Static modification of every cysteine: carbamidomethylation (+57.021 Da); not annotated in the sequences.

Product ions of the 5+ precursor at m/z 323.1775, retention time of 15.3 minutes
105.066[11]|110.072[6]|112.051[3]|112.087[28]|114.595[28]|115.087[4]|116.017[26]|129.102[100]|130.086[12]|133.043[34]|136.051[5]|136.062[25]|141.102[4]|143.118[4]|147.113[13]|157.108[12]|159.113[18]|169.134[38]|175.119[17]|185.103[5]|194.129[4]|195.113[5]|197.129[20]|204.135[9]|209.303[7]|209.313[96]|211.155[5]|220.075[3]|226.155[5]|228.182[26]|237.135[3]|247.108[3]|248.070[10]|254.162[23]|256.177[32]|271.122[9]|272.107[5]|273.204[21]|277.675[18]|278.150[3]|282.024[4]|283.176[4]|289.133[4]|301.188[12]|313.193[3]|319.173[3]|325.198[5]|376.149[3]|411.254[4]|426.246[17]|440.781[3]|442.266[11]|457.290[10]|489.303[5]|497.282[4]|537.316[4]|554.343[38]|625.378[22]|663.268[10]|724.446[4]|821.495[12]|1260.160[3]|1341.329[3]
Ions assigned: 147.113 y1 +K | 204.135 y2 +G | 301.188 y3 +P | 457.290 y4 +R | 554.343 y5 +P | 277.675 y5 2+ | 625.378 y6 +A | 313.193 y6 2+ | 724.446 y7 +V | 821.495 y8 +P | 411.254 y8 2+ | 256.177 b2 +RV | 663.268 b5 +CSC | 129.102 y1-H2O | 130.086 y1-NH3 | 283.176 y3-H2O | 537.316 y5-NH3 | 228.182 a2 | 325.198 int APR | 112.087 imm(R-NH3) | 133.043 imm(C(cam))
Rank 1: RVCSCKPVAPRPGK
How sure: confident
PTMs: only the fixed ones; Formula: C67H118N24O18S2; Precursor mass error: +0.9 ppm; Cleavages seen: 10 of 13; Precursor neutral mass: 1610.851 Da; Order not shown by the fragments: R1-V2, C3-C5

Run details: Sample species: Macrostomum lignano. Conditions of this sample: strain: DV1; material: tail tissue; extract: deglycosylated. Peptides were generated by digestion with trypsin. The peptide ions were fragmented by HCD; the mass spectrometer was Q Exactive.